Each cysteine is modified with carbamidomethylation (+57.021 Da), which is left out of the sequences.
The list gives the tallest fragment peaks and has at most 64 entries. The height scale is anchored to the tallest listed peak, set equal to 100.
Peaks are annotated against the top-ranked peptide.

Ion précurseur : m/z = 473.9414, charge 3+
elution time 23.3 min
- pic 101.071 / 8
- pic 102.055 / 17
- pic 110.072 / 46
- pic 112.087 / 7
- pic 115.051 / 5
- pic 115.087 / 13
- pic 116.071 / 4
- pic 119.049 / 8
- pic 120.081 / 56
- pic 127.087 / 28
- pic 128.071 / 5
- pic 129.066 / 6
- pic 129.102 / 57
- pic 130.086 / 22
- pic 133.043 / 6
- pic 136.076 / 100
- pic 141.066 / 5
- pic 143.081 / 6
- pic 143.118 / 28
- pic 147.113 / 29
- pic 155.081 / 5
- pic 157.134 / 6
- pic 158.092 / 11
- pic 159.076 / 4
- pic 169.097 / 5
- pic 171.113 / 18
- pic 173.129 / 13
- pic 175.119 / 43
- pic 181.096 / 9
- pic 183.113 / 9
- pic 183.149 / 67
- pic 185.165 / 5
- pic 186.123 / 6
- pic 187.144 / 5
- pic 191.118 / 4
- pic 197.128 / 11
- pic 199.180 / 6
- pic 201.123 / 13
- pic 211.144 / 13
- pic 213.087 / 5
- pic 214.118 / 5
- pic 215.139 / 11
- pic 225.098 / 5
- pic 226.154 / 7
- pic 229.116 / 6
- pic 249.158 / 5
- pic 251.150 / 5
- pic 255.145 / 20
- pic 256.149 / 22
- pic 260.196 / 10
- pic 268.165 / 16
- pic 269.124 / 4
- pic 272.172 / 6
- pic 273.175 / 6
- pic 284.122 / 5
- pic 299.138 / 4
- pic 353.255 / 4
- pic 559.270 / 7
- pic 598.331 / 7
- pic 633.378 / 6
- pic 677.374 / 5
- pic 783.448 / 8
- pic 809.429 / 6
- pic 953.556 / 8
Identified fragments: no assignments
Best hit: no reliable match
Observed mass: 1418.802 Da

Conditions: Proteolytic enzyme: trypsin. MS/MS fragmentation: HCD.